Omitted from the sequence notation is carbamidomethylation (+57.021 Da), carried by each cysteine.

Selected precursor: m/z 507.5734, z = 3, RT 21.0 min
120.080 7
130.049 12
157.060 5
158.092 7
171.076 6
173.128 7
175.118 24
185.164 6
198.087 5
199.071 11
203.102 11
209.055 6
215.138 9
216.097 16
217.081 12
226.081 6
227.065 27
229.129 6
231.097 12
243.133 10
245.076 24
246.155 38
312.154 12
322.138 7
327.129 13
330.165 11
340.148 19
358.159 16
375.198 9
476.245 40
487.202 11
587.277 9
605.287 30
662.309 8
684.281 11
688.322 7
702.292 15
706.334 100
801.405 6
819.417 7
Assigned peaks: 175.118 = y1+ | 246.155 = y2+ | 375.198 = y3+ | 476.245 = y4+ | 605.287 = y5+ | 706.334 = y6+ | 819.417 = y7+ | 245.076 = b2+ | 358.159 = b3+ | 487.202 = b4+ | 702.292 = b6+ | 158.092 = y1-NH3+ | 229.129 = y2-NH3+ | 587.277 = y5-H2O+ | 688.322 = y6-H2O+ | 801.405 = y7-H2O+ | 227.065 = b2-H2O+ | 340.148 = b3-H2O+ | 684.281 = b6-H2O+ | 130.049 = a1+ | 217.081 = a2+ | 330.165 = a3+ | 198.087 = internal-NT-H2O | 203.102 = internal-TE-CO | 215.138 = internal-TL | 216.097 = internal-NT | 231.097 = internal-TE | 243.133 = internal-LE
Peptide: [+42.0106]-DSLENTLTETEAR (90%)
Mods: acetylation on the N-terminus | Formula: C61H101N17O28 | Precursor error: -1.2 ppm | Share of listed intensity explained: 84% | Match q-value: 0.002 | Neutral mass: 1519.698 Da

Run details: Species: Mus musculus. Heart lysates in RIPA buffer immunoprecipitated with anti-DBT, anti-MCCA or IgG on protein G beads; tryptic peptides analysed label-free by nanoLC C18 on Q Exactive HF, positive ESI, data-dependent acquisition. Experimental condition: genotype: wild type; treatment: anti-MCCA antibody pull-down. The digestion used trypsin. The technique used to fragment the peptides was HCD.